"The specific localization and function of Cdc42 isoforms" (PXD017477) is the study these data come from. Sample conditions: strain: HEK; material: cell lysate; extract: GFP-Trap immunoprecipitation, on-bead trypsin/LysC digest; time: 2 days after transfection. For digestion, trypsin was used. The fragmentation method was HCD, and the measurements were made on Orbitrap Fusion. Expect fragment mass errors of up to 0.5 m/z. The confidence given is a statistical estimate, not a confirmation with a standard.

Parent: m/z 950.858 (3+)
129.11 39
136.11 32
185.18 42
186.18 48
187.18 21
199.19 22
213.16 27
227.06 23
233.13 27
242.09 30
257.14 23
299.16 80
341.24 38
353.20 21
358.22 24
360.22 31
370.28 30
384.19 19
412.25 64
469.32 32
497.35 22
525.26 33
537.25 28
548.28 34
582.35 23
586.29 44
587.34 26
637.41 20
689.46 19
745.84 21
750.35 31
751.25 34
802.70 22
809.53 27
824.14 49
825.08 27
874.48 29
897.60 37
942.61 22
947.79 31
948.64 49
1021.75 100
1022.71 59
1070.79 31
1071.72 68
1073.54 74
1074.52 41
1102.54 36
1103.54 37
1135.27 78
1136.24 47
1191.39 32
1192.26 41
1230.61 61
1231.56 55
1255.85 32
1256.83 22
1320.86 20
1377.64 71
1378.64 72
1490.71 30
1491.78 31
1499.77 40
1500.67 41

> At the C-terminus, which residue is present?
R, that is, arginine.

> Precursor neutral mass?
The expression (m/z − 1.00728) × 3 evaluates to 2849.552 Da.

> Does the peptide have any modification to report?
No, none.

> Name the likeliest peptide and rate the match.
1) VLQQLQVFTFFPESLPATKKPFER: 99%

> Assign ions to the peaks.
548.28,y4
1073.54,y9
537.25,y9++
637.41,y11++
1499.77,y13
750.35,y13++
824.14,y14++
897.60,y15++
947.79,y16++
1021.75,y17++
1070.79,y18++
1135.27,y19++
1255.85,y21++
213.16,b2
341.24,b3
469.32,b4
582.35,b5
809.53,b7
185.18,a2
1074.52,y9 13C
1500.67,y13 13C

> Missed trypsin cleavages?
The enzyme failed to cut after K19, giving a count of 1.

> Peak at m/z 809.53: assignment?
m/z 809.53 is identified as b7, representing the first 7 residues (VLQQLQV), charge 1+.